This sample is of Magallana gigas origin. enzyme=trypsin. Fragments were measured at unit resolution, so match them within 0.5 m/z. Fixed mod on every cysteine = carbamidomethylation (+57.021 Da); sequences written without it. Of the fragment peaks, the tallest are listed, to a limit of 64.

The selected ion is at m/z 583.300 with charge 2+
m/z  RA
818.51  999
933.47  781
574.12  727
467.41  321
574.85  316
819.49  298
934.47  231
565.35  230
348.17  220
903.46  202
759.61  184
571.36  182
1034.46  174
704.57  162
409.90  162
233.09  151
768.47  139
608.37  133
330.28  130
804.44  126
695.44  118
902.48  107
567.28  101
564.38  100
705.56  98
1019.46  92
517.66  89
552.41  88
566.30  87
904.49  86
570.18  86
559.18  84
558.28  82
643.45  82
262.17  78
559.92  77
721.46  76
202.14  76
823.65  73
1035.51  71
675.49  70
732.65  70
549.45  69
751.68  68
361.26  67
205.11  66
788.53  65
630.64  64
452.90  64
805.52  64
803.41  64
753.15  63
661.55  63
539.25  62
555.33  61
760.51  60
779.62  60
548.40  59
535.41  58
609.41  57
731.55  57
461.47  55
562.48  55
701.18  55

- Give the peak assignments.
  y5 608.37, y6 721.46, y6^2 361.26, y7 818.51, y7^2 409.90, y8 933.47, y8^2 467.41, y9 1034.46, b2 233.09, b3 348.17, b5 558.28, b9 1019.46, b3-H2O 330.28, a2 205.11, parent-H2O^2 574.12, y5 iso1 609.41, y7 iso1 819.49, y8 iso1 934.47, y9 iso1 1035.51

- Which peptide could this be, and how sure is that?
  MTDPISNFIK, probability 99%

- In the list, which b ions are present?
  b2, b3, b5 and b9.

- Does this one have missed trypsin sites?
  It has none.

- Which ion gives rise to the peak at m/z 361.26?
  The identity of the m/z 361.26 peak is y6^2: the last 6 residues (ISNFIK), charge 2+.